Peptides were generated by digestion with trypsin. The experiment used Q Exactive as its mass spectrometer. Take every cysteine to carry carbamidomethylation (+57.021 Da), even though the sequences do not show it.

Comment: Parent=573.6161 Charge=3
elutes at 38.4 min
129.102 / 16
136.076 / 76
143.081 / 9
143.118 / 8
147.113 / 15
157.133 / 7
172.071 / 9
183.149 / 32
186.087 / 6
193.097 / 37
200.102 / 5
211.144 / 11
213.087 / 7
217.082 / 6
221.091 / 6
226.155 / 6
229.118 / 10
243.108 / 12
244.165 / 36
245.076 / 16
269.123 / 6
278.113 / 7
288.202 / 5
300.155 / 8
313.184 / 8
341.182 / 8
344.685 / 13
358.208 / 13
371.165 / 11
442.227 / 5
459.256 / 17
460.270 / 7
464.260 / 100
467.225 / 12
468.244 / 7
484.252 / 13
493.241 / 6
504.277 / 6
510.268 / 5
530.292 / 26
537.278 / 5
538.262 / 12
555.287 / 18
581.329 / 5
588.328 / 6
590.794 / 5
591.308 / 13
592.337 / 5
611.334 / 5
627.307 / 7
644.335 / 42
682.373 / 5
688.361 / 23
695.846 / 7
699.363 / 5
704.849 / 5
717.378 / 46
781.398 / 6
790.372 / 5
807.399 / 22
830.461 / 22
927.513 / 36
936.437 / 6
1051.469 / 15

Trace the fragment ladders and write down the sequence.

Precursor record: m/z 573.6161 | charge 3+ | neutral mass 1717.826 Da.

y series, read from the C-terminus, beginning at water plus a proton (19.018):
y1 147.113: +128.095 = K
y2 244.165: +97.052 = P
y3 358.208: +114.043 = N
y4 459.256: +101.048 = T
y5 530.292: +71.036 = A
y6 644.335: +114.043 = N
y7 807.399: +163.064 = Y
y8 936.437: +129.038 = E
y9 1051.469: +115.032 = D
Interval from the last y ion to the full peptide (MH+): 667.36 = an unread stretch

b ladder, starting at 1.007 for a proton, read from the N-terminus:
b2 172.071: +171.064 = perhaps G + N (order unknown)
b3 243.108: +71.037 = A
b4 371.165: +128.057 = Q
b5 484.252: +113.087 = L/I
b6 555.287: +71.035 = A

Joining the ladders at b 555.287 and y 1051.469: 113.09 = L/I

Together the steps give [171.064 Da]AQLALDEYNATNPK, with each open stretch written as its mass. I and L are not distinguished.

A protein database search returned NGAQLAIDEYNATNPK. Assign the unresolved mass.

NG weighs 171.064, for the gap of 171.064.
The peptide's calculated mass is 1717.827 Da.

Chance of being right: 0.99
Identified fragments: 147.11 [y1]; 244.17 [y2]; 358.21 [y3]; 459.26 [y4]; 530.29 [y5]; 644.34 [y6]; 807.40 [y7]; 936.44 [y8]; 1051.47 [y9]; 172.07 [b2]; 243.11 [b3]; 371.17 [b4]; 484.25 [b5]; 555.29 [b6]; 129.10 [y1-H2O]; 226.16 [y2-H2O]; 341.18 [y3-NH3]; 442.23 [y4-NH3]; 627.31 [y6-NH3]; 790.37 [y7-NH3]; 467.23 [b5-NH3]; 537.28 [b6-H2O]; 538.26 [b6-NH3]; 186.09 [int(NA)]; 200.10 [int(AQ)]; 217.08 [int(DE-CO)]; 229.12 [int(ID)]; 245.08 [int(DE)]; 278.11 [int(YN)]; 300.16 [int(AID)]; 313.18 [int(AQL)]; 136.08 [immonium Y]